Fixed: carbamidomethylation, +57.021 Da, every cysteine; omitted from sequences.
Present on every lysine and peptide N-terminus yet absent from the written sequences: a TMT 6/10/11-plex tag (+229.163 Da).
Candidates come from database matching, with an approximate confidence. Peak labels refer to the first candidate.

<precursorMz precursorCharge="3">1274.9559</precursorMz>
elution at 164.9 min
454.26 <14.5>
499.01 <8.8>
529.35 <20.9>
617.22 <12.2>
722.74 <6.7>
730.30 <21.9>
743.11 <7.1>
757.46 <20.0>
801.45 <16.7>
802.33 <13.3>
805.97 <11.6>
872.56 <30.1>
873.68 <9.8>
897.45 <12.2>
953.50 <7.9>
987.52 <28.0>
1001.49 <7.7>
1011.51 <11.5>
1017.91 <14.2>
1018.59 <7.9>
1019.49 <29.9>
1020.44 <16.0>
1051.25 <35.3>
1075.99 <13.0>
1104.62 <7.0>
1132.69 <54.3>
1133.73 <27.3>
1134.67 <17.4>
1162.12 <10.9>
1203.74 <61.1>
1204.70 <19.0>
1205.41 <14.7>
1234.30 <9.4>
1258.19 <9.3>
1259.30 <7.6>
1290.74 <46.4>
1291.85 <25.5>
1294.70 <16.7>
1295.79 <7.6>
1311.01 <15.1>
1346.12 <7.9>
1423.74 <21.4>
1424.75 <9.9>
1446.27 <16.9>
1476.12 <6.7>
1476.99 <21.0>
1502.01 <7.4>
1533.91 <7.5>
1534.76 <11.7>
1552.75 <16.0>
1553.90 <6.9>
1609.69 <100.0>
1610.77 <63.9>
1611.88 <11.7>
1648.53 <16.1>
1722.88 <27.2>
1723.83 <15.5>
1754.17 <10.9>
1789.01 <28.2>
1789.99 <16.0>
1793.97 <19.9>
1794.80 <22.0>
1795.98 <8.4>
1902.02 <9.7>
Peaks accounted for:
y4 454.26
y7 801.45
y9 987.52
y10 1134.67
y11 1294.70
y12 1423.74
y13 1552.75
y14 1609.69
y15 1722.88
y16 1793.97
y16²⁺ 897.45
y19²⁺ 1075.99
y24²⁺ 1311.01
y25²⁺ 1346.12
y27²⁺ 1476.12
y28²⁺ 1533.91
b3 529.35
b5 757.46
b6 872.56
b7 1019.49
b8 1132.69
b9 1203.74
b10 1290.74
b12 1502.01
b15 1789.01
b16 1902.02
b18²⁺ 1051.25
b30²⁺ 1754.17
y13-H2O 1534.76
y23-H2O²⁺ 1258.19
b7-H2O 1001.49
a8 1104.62
b6+i 873.68
b7+i 1020.44
b8+i 1133.73
b9+i 1204.70
b10+i 1291.85
y11+i 1295.79
y12+i 1424.75
y13+i 1553.90
y14+i 1610.77
y15+i 1723.83
b15+i 1789.99
y16+i 1794.80
Assignment: LADLDDFIASPNTADLQAIGEECFGEALYHAAR [99%]
Chemical formula: C165[13C]4H257N42[15N]O56S
Intensity explained: 80%
Backbone bonds with an ion: 22 of 32
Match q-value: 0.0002
Protein: Clathrin heavy chain (PAPYR_10260, A0ABQ8U846)
Taxon: Paratrimastix pyriformis
Measured neutral mass: 3821.846 Da

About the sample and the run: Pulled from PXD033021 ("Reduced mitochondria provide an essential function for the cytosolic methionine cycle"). The sample was obtained from Paratrimastix pyriformis. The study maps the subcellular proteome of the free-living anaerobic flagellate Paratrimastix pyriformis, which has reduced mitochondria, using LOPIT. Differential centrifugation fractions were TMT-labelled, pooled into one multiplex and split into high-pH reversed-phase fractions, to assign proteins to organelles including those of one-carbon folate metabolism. Recorded for this sample: material: cells; tmt channels: differential centrifugation subcellular fractions (LOPIT). Proteins were proteolysed with trypsin. Instrument and fragmentation method: Orbitrap Fusion, CID. Low-resolution MS/MS; allow 0.5 m/z on fragment masses.